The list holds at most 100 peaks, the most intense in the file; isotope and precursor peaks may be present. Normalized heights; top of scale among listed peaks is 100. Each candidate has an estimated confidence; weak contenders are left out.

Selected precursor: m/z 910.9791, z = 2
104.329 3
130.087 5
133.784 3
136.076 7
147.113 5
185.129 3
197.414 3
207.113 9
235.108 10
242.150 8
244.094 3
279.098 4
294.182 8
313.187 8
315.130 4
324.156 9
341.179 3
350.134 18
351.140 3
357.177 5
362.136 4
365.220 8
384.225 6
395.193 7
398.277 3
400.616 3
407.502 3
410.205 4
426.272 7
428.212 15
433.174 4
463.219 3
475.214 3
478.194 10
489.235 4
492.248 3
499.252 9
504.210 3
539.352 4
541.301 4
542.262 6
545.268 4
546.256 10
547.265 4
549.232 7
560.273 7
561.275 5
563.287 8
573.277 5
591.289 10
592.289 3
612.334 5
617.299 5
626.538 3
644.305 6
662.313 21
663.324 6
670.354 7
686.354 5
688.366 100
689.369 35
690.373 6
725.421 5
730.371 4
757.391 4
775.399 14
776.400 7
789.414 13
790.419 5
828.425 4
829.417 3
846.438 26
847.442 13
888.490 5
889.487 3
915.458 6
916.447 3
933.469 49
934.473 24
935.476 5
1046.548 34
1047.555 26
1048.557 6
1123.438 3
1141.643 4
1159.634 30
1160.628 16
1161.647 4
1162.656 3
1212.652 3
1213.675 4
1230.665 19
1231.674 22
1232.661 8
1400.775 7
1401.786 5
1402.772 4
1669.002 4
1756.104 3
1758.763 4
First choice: AYDAGLALLSGTPPEAFK
Est. probability: 99%
Modifications: none | Formula: C84H129N19O26 | Precursor mass error: +4.4 ppm | Intensity explained: 74% | Residues whose order the peaks leave open: A1-Y2, P13-E15
Peak labels: 147.11 is y1, 294.18 is y2, 365.22 is y3, 688.37 is y6, 789.41 is y7, 846.44 is y8, 933.47 is y9, 1046.55 is y10, 1159.63 is y11, 1230.67 is y12, 1400.78 is y14, 235.11 is b2, 350.13 is b3, 478.19 is b5, 662.31 is b7, 775.40 is b8, 888.49 is b9, 130.09 is y1-NH3, 670.35 is y6-H2O, 828.43 is y8-H2O, 829.42 is y8-NH3, 915.46 is y9-H2O, 916.45 is y9-NH3, 1212.65 is y12-H2O, 644.31 is b7-H2O, 757.39 is b8-H2O, 207.11 is a2, 185.13 is internal LA, 242.15 is internal AGL, 244.09 is internal DAG, 279.10 is internal YD, 313.19 is internal AGLA, 324.16 is internal PPE, 357.18 is internal DAGL, 395.19 is internal PPEA, 542.26 is internal PPEAF, 136.08 is immonium Y, 351.14 is b3 iso1, 689.37 is y6 iso1, 690.37 is y6 iso2, 776.40 is b8 iso1, 790.42 is y7 iso1, 847.44 is y8 iso1, 889.49 is b9 iso1, 934.47 is y9 iso1, 935.48 is y9 iso2, 1047.56 is y10 iso1, 1048.56 is y10 iso2, 1160.63 is y11 iso1, 1231.67 is y12 iso1, 1401.79 is y14 iso1

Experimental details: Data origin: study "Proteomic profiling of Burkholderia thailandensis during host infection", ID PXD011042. Species listed for the study: Homo sapiens and Burkholderia thailandensis. Sample conditions: extract: total lysate (input); fraction: gel band 9. The digestion used trypsin. Run on Q Exactive.